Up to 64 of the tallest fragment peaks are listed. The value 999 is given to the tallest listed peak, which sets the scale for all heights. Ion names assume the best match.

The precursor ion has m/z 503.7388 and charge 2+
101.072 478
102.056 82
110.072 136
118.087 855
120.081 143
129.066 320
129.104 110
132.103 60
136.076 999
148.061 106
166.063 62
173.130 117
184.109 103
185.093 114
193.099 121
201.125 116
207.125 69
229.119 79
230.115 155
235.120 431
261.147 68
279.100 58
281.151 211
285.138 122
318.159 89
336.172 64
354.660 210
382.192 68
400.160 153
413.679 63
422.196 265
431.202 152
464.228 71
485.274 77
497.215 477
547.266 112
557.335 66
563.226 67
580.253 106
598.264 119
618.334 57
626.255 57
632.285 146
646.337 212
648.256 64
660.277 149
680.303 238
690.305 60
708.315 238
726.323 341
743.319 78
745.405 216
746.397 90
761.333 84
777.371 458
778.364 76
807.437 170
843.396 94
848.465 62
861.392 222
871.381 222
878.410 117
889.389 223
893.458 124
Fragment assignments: y1+ +V (118.09) | y2+ +Y (281.15) | y5+ +HFD (680.30) | y7+ +TP (878.41) | b2+ +GA (129.07) | b3+ +T (230.12) | b5+ +PH (464.23) | b7+ +FD (726.32) | b8+ +Y (889.39) | b7-H2O+ (708.32) | b7-H2O++ (354.66) | b8-H2O+ (871.38) | a2+ (101.07) | a8+ (861.39) | int. PH-CO (207.13) | int. PH (235.12) | int. DY (279.10) | int. HF (285.14) | int. PHF (382.19) | int. PHFD (497.22) | int. HFDY (563.23) | int. PHFDY (660.28) | Imm-H (110.07) | Imm-F (120.08) | Imm-Y (136.08)
Possible peptides: {"GATPHFDYV": 0.99}
Modified residues: none
Elemental formula: C47H63N11O14
Calculated monoisotopic mass: 1005.4556 Da
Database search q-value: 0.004
Precursor neutral mass: 1005.463 Da
Residues the ladder does not order: G1-A2, F6-D7

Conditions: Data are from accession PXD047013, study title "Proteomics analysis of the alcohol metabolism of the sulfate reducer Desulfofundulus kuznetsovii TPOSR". Species: Desulfofundulus sp. TPOSR. Recorded for this sample: strain: TPOSR (DSM 110707); genome: GCF_011393055.1; material: cells; treatment: methanol (20 mM) as electron donor; time: mid-exponential phase. The proteins were cleaved with trypsin. MS/MS on Orbitrap Exploris 480, fragmentation by HCD.